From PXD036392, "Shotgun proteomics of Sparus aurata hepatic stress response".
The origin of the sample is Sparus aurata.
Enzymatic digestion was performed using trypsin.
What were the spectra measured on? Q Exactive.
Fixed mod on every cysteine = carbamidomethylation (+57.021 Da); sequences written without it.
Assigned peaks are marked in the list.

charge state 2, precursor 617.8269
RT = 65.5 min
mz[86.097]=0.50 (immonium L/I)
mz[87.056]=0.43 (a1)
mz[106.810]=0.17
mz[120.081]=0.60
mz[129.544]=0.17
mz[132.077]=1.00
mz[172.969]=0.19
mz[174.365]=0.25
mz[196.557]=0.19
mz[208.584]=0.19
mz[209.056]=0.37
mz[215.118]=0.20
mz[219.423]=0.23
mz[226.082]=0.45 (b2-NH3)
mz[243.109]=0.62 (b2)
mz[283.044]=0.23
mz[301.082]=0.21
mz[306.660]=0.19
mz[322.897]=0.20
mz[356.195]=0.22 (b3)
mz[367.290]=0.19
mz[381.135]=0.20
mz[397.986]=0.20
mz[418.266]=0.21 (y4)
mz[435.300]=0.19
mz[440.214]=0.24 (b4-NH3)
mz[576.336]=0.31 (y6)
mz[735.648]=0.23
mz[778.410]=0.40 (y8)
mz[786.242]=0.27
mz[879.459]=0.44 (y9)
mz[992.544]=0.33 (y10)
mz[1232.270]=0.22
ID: NQLTAMSASLAK
Match probability: 90%
Calculated mass: 1233.6387 Da; Precursor mass error: +0.4 ppm; Explained intensity: 41%; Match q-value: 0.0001; From protein: Eukaryotic translation initiation factor 3 subunit A (EIF3A, A0A671XTV4); Taxon: Sparus aurata; Residues whose order the peaks leave open: N1-Q2, A5-M6, S7-A8, S9-K12